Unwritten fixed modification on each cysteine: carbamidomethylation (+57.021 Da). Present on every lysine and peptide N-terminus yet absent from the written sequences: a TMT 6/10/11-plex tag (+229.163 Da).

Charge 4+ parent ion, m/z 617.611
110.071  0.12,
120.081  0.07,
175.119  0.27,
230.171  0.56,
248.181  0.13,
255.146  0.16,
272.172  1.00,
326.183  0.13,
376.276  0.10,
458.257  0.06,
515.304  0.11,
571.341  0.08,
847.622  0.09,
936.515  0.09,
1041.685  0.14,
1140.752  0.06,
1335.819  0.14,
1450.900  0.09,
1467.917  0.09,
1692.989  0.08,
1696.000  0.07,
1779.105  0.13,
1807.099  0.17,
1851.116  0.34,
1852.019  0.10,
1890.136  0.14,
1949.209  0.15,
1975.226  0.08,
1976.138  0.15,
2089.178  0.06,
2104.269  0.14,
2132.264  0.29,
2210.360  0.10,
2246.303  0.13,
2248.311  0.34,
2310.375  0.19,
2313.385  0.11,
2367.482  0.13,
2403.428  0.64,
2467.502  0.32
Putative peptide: GNGLIKVNGRPLEM[+15.9949]IEPR, 0.90
Modified residues: oxidation on M14
Formula: C102[13C]8H189N29[15N]2O30S
Monoisotopic mass: 2466.4146 Da
Matched intensity: 45%
Protein: Small ribosomal subunit protein uS9 (RPS16, P62249)
Order taken from the database: G1-G3, I5-K6, N8-R10, P11-E13, M14-E16
Fragment matches: 175.119 (y1+ +R), 272.172 (y2+ +P), 458.257 (b3+ +GNG), 571.341 (b4+ +L), 1041.685 (b6+ +IK), 1140.752 (b7+ +V), 1467.917 (b10+ +NGR), 1807.099 (b13+ +PLE), 255.146 (y2-NH3+), 936.515 (y8-CH4SO+), 1450.900 (b10-NH3+), 1890.136 (b14-CH4SO+), 2132.264 (b16-CH4SO+), 1779.105 (a13+), 230.171 (intact tag)

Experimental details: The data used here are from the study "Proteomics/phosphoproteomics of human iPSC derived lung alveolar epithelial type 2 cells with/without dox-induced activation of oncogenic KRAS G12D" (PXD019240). The material is from Homo sapiens. Experimental condition: strain: iPSC line with NKX2-1 GFP and SFTPC tdTomato reporters; material: iPSC-derived alveolar epithelial type 2 cells; genotype: doxycycline-inducible KRAS G12D in AAVS1; extract: whole proteome; tmt mix: doxycycline vs vehicle. Enzyme: trypsin. Mass spectrometer used: Q Exactive HF-X. The software merged each recognised isotope cluster into one peak at charge 1.